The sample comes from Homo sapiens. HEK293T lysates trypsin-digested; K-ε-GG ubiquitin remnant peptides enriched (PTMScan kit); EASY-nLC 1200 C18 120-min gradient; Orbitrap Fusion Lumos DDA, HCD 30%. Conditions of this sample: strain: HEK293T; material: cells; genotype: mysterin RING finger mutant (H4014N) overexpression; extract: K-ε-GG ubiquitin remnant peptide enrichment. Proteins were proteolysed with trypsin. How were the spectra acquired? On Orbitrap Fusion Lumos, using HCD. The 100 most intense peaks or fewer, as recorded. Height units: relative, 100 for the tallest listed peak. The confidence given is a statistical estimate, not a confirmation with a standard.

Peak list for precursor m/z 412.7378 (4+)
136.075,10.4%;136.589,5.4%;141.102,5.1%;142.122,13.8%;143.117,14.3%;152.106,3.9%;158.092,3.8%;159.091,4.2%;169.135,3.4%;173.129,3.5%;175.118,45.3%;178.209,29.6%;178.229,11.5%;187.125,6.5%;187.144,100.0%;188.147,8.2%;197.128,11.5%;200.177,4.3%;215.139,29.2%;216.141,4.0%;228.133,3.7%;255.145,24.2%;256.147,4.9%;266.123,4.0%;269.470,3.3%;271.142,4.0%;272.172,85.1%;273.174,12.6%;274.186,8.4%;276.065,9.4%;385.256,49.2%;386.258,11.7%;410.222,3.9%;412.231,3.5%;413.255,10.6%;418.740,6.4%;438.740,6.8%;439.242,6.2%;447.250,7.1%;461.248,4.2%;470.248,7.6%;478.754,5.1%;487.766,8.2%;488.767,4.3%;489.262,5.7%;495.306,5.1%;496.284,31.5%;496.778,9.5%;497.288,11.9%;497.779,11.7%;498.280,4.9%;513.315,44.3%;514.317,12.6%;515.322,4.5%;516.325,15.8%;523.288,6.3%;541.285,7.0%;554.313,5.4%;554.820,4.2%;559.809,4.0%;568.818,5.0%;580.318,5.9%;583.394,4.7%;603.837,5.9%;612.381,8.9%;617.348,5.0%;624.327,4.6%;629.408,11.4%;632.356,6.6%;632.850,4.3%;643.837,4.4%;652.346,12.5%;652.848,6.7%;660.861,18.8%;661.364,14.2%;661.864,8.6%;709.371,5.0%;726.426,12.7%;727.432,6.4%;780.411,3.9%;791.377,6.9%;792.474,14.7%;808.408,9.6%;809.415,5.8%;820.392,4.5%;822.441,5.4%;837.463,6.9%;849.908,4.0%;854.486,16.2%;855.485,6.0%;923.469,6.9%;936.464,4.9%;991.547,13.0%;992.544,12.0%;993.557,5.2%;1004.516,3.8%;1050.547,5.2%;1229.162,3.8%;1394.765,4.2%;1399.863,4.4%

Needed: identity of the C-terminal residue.
It is arginine (R).

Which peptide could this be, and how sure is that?
ITLSK[GG]HQNVQLPR (0.99)

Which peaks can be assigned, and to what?
136.59 → y2++
158.09 → y1-NH3
175.12 → y1
187.14 → a2
188.15 → a2 13C
197.13 → b2-H2O
215.14 → b2
216.14 → b2 13C
228.13 → int. VQ
255.15 → y2-NH3
256.15 → y2-NH3 13C
266.12 → int. HQ
272.17 → y2
273.17 → y2 13C
385.26 → y3
386.26 → y3 13C
487.77 → y8-NH3++
495.31 → y4-H2O
496.28 → y8++
513.32 → y4
514.32 → y4 13C
515.32 → y4 13C2
559.81 → b9-NH3++
580.32 → int. LSK[GG]H
612.38 → y5
617.35 → y9++
632.36 → b10++
652.35 → y10-NH3++
652.85 → y10-NH3++ 13C
660.86 → y10++
661.36 → y10++ 13C
661.86 → y10++ 13C2
726.43 → y6
727.43 → y6 13C
837.46 → y7-NH3
854.49 → y7
855.49 → y7 13C
991.55 → y8
992.54 → y8 13C

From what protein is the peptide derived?
Polypyrimidine tract-binding protein 1 (PTBP1, P26599), residues 432 to 444.

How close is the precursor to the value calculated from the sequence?
That is an error of +0.3 ppm, since the calculated m/z is 412.7377.

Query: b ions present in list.
b2 and b10.